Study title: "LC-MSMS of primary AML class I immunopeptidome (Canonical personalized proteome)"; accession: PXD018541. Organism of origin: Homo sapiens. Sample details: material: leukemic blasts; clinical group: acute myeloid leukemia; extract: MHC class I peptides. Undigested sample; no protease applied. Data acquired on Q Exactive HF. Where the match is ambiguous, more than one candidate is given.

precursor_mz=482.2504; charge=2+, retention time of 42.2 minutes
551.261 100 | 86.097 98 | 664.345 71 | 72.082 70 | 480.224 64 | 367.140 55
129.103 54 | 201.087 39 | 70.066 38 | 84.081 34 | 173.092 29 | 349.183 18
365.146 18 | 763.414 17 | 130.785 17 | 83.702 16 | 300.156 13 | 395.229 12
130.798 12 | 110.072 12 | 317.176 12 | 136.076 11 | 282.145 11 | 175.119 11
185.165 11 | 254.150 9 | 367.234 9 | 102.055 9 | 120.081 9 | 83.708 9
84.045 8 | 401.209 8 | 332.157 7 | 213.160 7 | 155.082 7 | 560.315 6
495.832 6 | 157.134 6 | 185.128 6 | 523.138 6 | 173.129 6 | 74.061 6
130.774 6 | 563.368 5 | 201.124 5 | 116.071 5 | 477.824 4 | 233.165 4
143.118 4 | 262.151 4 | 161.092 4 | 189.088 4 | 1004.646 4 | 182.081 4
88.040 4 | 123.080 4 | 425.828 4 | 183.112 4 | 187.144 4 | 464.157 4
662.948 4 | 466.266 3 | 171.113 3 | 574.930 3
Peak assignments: 175.119: y1, 262.151: y2, 349.183: y3, 480.224: y4, 551.261: y5, 664.345: y6, 763.414: y7, 201.087: b2, 300.156: b3, 332.157: y3-NH3, 282.145: b3-H2O, 395.229: b4-H2O, 466.266: b5-H2O, 102.055: a1, 173.092: a2, 143.118: int. AV-CO, 157.134: int. LA-CO, 171.113: int. AV, 185.128: int. LA, 185.165: int. VL-CO, 213.160: int. VL, 72.082: imm(V), 84.045: imm(E-H2O), 86.097: imm(L/I)
Top hit: EAVLAMSSR
Posterior probability: 99%
Other possibilities: none
Modifications: none
Molecular formula: C39H70N12O14S
Calculated monoisotopic mass: 962.4855 Da
Precursor error: +0.8 ppm
Bonds covered: 7 of 8
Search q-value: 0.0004
From protein: Splicing factor 3B subunit 3 (SF3B3, Q15393)
Taxon: Homo sapiens
Precursor neutral mass: 962.486 Da
Order taken from the database: E1-A2